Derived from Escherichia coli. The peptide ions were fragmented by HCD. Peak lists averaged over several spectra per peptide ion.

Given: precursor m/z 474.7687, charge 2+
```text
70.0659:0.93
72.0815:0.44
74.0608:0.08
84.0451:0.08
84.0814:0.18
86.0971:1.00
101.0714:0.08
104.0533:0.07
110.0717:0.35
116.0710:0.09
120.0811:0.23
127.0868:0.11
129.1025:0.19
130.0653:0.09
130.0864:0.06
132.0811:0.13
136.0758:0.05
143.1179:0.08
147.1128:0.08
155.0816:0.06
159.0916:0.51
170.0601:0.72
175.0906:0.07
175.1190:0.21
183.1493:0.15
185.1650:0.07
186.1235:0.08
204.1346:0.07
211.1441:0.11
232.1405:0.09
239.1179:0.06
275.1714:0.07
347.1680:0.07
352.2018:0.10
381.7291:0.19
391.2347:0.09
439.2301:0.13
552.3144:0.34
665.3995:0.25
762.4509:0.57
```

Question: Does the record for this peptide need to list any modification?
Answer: None.

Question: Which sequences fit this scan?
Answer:
* WPLITYR: 99%

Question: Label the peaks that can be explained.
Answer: 70.0659: immonium P, 74.0608: immonium T, 86.0971: immonium L/I, 136.0758: immonium Y, 159.0916: immonium W, 175.1190: y1, 183.1493: PL-CO internal, 211.1441: PL internal, 381.7291: y6++, 439.2301: y3, 552.3144: y4, 665.3995: y5, 762.4509: y6

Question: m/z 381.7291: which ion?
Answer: The peak at m/z 381.7291 is assigned to y6++, which represents the last 6 residues (PLITYR), charge 2+.

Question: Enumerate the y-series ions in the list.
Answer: y1, y3, y4, y5 and y6.

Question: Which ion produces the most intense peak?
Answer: m/z: 86.0971 | Ion: immonium L/I | Description: the immonium ion of leucine or isoleucine